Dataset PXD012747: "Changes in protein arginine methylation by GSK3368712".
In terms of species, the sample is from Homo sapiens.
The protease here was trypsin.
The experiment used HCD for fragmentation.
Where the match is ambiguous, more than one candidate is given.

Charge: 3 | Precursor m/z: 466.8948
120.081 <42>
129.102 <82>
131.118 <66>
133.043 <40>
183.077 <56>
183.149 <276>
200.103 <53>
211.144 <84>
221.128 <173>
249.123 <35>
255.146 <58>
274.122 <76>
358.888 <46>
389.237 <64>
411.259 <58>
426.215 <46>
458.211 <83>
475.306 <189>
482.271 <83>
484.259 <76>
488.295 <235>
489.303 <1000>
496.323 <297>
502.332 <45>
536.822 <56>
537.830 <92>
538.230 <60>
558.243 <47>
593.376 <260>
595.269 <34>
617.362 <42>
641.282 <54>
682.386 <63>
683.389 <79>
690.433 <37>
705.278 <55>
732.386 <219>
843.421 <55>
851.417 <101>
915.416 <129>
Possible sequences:
- PILC[Carbamidomethyl]PIM[Oxidation]HC[Carbamidomethyl]NK, moderate
Ions assigned:
mz,ion
558.24,y4
705.28,y5
915.42,y7
458.21,y7 2+
538.23,y8 2+
211.14,b2
484.26,b4
129.10,y1-H2O
641.28,y5-CH4SO
851.42,y7-CH4SO
426.22,y7-CH4SO 2+
183.15,a2
133.04,immonium C(cam)